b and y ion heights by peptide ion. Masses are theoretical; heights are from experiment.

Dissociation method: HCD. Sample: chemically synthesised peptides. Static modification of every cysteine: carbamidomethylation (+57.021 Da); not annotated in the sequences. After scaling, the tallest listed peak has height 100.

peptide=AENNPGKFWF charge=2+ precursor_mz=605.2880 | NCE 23
1. [166.086,100.0] <y1>
2. [201.087,19.0] <b2>
3. [315.130,11.0] <b3>
4. [352.166,29.0] <y2>
5. [391.205,4.0] <y6^2+>
6. [429.173,31.0] <b4>
7. [429.709,4.0] <b8^2+>
8. [499.234,13.0] <y3>
9. [505.248,11.0] <y8^2+>
10. [522.749,44.0] <b9^2+>
11. [627.329,5.0] <y4>
12. [684.350,10.0] <y5>
13. [711.342,15.0] <b7>
14. [781.403,100.0] <y6>
15. [858.410,68.0] <b8>
16. [895.446,14.0] <y7>
17. [1009.489,18.0] <y8>
18. [1044.490,50.0] <b9>

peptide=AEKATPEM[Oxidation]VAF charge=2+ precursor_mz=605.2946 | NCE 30
1. [166.086,56.0] <y1>
2. [201.087,12.0] <b2>
3. [237.123,51.0] <y2>
4. [329.182,6.0] <b3>
5. [336.192,4.0] <y3>
6. [364.185,5.0] <b7^2+>
7. [400.219,10.0] <b4>
8. [437.702,100.0] <b8^2+>
9. [487.237,24.0] <b9^2+>
10. [501.267,57.0] <b5>
11. [522.755,7.0] <b10^2+>
12. [598.320,3.0] <b6>
13. [709.323,27.0] <y6>
14. [727.362,24.0] <b7>
15. [874.398,63.0] <b8>
16. [973.466,30.0] <b9>
17. [1009.502,3.0] <y9>
18. [1044.503,11.0] <b10>

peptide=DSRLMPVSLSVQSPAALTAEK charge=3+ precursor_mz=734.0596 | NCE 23
1. [147.113,5.9] <y1>
2. [276.155,2.4] <y2>
3. [347.193,3.5] <y3>
4. [350.676,2.4] <b6^2+>
5. [400.210,2.4] <b7^2+>
6. [400.729,23.5] <y8^2+>
7. [443.726,9.4] <b8^2+>
8. [444.245,11.8] <y9^2+>
9. [448.240,11.8] <y4>
10. [500.268,14.1] <b9^2+>
11. [508.275,16.5] <y10^2+>
12. [543.784,38.8] <b10^2+>
13. [557.809,7.1] <y11^2+>
14. [561.324,9.4] <y5>
15. [593.318,5.9] <b11^2+>
16. [601.325,3.5] <y12^2+>
17. [603.292,28.2] <b5>
18. [632.361,3.5] <y6>
19. [657.348,12.9] <b12^2+>
20. [657.867,9.4] <y13^2+>
21. [700.864,36.5] <b13^2+>
22. [703.398,5.9] <y7>
23. [799.413,27.1] <b7>
24. [800.451,87.1] <y8>
25. [820.427,3.5] <b16^2+>
26. [876.969,3.5] <b17^2+>
27. [886.445,22.4] <b8>
28. [887.483,100.0] <y9>
29. [999.529,31.8] <b9>
30. [1015.542,87.1] <y10>
31. [1086.561,28.2] <b10>
32. [1114.610,14.1] <y11>
33. [1185.630,21.2] <b11>
34. [1201.642,14.1] <y12>
35. [1313.688,7.1] <b12>
36. [1314.726,4.7] <y13>
37. [1400.720,3.5] <b13>
38. [1401.758,3.5] <y14>

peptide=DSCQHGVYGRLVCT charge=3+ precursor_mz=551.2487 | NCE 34
1. [120.066,100.0] <y1>
2. [203.066,43.0] <b2>
3. [280.096,72.0] <y2>
4. [314.611,2.0] <b5^2+>
5. [343.122,6.0] <b6^2+>
6. [363.097,7.0] <b3>
7. [379.165,13.0] <y3>
8. [392.656,3.0] <b7^2+>
9. [434.721,2.0] <y7^2+>
10. [491.155,3.0] <b4>
11. [580.749,41.0] <b10^2+>
12. [581.295,25.0] <y10^2+>
13. [628.214,3.0] <b5>
14. [637.291,33.0] <b11^2+>
15. [685.236,15.0] <b6>
16. [686.825,23.0] <b12^2+>
17. [705.371,29.0] <y6>
18. [725.340,19.0] <y12^2+>
19. [766.840,7.0] <b13^2+>
20. [768.856,9.0] <y13^2+>
21. [784.304,10.0] <b7>
22. [868.435,42.0] <y7>
23. [947.368,2.0] <b8>
24. [967.503,5.0] <y8>
25. [1024.524,22.0] <y9>
26. [1161.583,4.0] <y10>

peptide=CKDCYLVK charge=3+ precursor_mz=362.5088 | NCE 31
1. [147.113,100.0] <y1>
2. [180.136,1.0] <y3^2+>
3. [202.584,1.0] <b3^2+>
4. [246.181,54.0] <y2>
5. [261.668,2.0] <y4^2+>
6. [282.599,2.0] <b4^2+>
7. [289.133,10.0] <b2>
8. [359.265,26.0] <y3>
9. [404.160,30.0] <b3>
10. [522.329,10.0] <y4>
11. [564.190,13.0] <b4>
12. [682.359,1.0] <y5>
13. [727.254,5.0] <b5>
14. [797.386,3.0] <y6>

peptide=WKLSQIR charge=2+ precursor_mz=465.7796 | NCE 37
1. [175.119,13.0] <y1>
2. [288.203,3.0] <y2>
3. [315.182,2.0] <b2>
4. [372.740,4.0] <y6^2+>
5. [416.262,3.0] <y3>
6. [428.266,3.0] <b3>
7. [503.294,35.0] <y4>
8. [616.378,100.0] <y5>
9. [744.473,23.0] <y6>

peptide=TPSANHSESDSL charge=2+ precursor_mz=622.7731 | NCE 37
1. [110.071,20.0] <imm. H>
2. [132.102,78.0] <y1>
3. [199.108,52.0] <b2>
4. [219.134,100.0] <y2>
5. [286.140,10.0] <b3>
6. [304.643,6.0] <b6^2+>
7. [334.161,4.0] <y3>
8. [348.159,12.0] <b7^2+>
9. [357.177,8.0] <b4>
10. [412.680,11.0] <b8^2+>
11. [421.193,2.0] <y4>
12. [456.196,8.0] <b9^2+>
13. [471.220,9.0] <b5>
14. [513.710,26.0] <b10^2+>
15. [557.226,4.0] <b11^2+>
16. [572.249,8.0] <y11^2+>
17. [695.311,22.0] <b7>
18. [774.326,16.0] <y7>
19. [824.353,16.0] <b8>
20. [888.369,7.0] <y8>
21. [911.385,9.0] <b9>
22. [959.406,6.0] <y9>
23. [1026.412,34.0] <b10>
24. [1046.438,28.0] <y10>
25. [1113.444,11.0] <b11>
26. [1143.491,6.0] <y11>

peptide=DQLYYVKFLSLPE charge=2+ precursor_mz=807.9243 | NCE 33
1. [148.060,1.0] <y1>
2. [244.093,33.0] <b2>
3. [245.113,100.0] <y2>
4. [357.177,15.0] <b3>
5. [358.197,2.0] <y3>
6. [520.240,5.0] <b4>
7. [683.304,3.0] <b5>
8. [782.372,2.0] <b6>
9. [833.477,1.0] <y7>
10. [1057.535,1.0] <b8>

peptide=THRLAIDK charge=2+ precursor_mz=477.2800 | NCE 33
1. [147.113,73.0] <y1>
2. [239.114,22.0] <b2>
3. [254.653,4.0] <b4^2+>
4. [262.140,70.0] <y2>
5. [290.172,29.0] <b5^2+>
6. [346.714,11.0] <b6^2+>
7. [375.224,10.0] <y3>
8. [395.215,22.0] <b3>
9. [404.227,37.0] <b7^2+>
10. [426.756,28.0] <y7^2+>
11. [446.261,8.0] <y4>
12. [508.299,12.0] <b4>
13. [559.345,6.0] <y5>
14. [579.336,73.0] <b5>
15. [692.420,63.0] <b6>
16. [715.446,28.0] <y6>
17. [807.447,100.0] <b7>

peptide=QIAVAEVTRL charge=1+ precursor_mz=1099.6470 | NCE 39
1. [242.150,78.0] <b2>
2. [288.203,11.0] <y2>
3. [313.187,100.0] <b3>
4. [389.251,10.0] <y3>
5. [412.255,26.0] <b4>
6. [483.293,9.0] <b5>
7. [488.319,28.0] <y4>
8. [612.335,16.0] <b6>
9. [617.362,5.0] <y5>
10. [688.399,4.0] <y6>
11. [711.404,3.0] <b7>
12. [787.467,5.0] <y7>
13. [858.504,5.0] <y8>
14. [968.552,29.0] <b9>